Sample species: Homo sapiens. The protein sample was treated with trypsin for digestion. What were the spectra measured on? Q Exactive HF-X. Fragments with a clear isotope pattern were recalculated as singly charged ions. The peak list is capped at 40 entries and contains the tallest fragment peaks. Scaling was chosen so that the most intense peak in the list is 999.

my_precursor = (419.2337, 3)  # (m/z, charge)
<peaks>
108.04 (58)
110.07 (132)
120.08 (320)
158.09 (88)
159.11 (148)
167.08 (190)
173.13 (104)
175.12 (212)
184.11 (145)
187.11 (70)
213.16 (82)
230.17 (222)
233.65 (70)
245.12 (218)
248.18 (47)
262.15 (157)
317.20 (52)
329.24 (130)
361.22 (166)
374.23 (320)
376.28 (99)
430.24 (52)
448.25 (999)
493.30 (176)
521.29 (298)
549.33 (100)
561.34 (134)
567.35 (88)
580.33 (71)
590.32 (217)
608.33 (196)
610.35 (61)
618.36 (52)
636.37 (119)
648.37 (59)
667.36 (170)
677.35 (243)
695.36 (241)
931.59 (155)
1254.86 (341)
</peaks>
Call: (tmt)-SGFSSISVSR [99%]
Mods: a TMT 6/10/11-plex tag on the N-terminus | Precursor error: +1.7 ppm | Intensity explained: 71%
Fragment assignments: 120.08: immonium F | 158.09: y1-NH3 | 159.11: internal SV-CO | 175.12: y1 | 187.11: internal SV | 230.17: whole tag | 245.12: y2-NH3 | 262.15: y2 | 317.20: b1 | 361.22: y3 | 374.23: b2 | 430.24: y4-H2O | 448.25: y4 | 493.30: a3 | 521.29: b3 | 561.34: y5 | 580.33: a4 | 590.32: b4-H2O | 608.33: b4 | 648.37: y6 | 667.36: a5 | 677.35: b5-H2O | 695.36: b5